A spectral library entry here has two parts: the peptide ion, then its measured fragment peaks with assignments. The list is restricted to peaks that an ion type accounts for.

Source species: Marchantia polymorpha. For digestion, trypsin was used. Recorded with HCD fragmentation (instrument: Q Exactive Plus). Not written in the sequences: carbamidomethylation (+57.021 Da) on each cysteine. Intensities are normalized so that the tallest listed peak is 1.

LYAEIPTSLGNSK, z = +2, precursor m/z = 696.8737
[129.102, 0.055] "y1-H2O"
[130.086, 0.030] "y1-NH3"
[136.075, 0.336] "Y immonium"
[143.117, 0.034] "int(LG-CO)"
[147.113, 0.080] "y1"
[171.112, 0.037] "int(LG)"
[201.086, 0.137] "int(AE)"
[235.107, 0.053] "int(YA)"
[249.159, 0.429] "a2"
[277.154, 0.257] "b2"
[314.170, 0.130] "int(AEI)"
[348.190, 0.189] "b3"
[364.149, 0.157] "int(YAE)"
[402.216, 0.051] "y8++"
[405.207, 0.097] "y4"
[449.238, 0.088] "a4"
[477.234, 0.256] "b4"
[518.289, 0.045] "y5"
[562.321, 0.060] "a5"
[570.290, 0.029] "int(PTSLGN)"
[572.308, 0.028] "b5-H2O"
[590.310, 0.027] "b5"
[605.324, 0.064] "y6"
[785.411, 0.044] "y8-H2O"
[786.398, 0.055] "y8-NH3"
[803.423, 1.000] "y8"
[916.508, 0.151] "y9"
[988.521, 0.035] "b9"
[1045.549, 0.090] "b10"
[1116.586, 0.243] "y11"
Reliability: firm, 99%

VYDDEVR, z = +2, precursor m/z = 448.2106
[136.075, 0.898] "Y immonium"
[158.092, 0.020] "y1-NH3"
[175.118, 0.127] "y1"
[231.061, 0.016] "int(DD)"
[235.143, 0.616] "a2"
[245.075, 0.016] "int(DE)"
[257.160, 0.028] "y2-NH3"
[263.138, 0.075] "b2"
[274.186, 0.232] "y2"
[279.095, 0.015] "int(YD)"
[360.102, 0.049] "int(DDE)"
[386.205, 0.011] "y3-NH3"
[394.122, 0.013] "int(YDD)"
[398.676, 0.016] "y6++"
[403.228, 0.149] "y3"
[459.173, 0.019] "int(DDEV)"
[518.256, 0.241] "y4"
[523.167, 0.023] "int(YDDE)"
[615.274, 0.016] "y5-H2O"
[616.258, 0.035] "y5-NH3"
[633.282, 1.000] "y5"
[779.314, 0.017] "y6-NH3"
[796.344, 0.641] "y6"
Reliability: firm, 99%

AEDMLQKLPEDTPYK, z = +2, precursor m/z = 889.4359
[102.055, 0.130] "E immonium"
[129.102, 0.405] "y1-H2O"
[136.075, 0.209] "Y immonium"
[147.112, 0.397] "y1"
[201.086, 0.139] "b2"
[316.113, 0.602] "b3"
[407.229, 0.450] "y3"
[508.269, 0.241] "y4"
[560.240, 0.284] "b5"
[789.393, 0.233] "y13++"
[849.399, 1.000] "y7"
[929.468, 0.451] "b8"
[962.477, 0.419] "y8"
[1090.557, 0.387] "y9"
[1218.627, 0.329] "y10"
Reliability: firm, 99%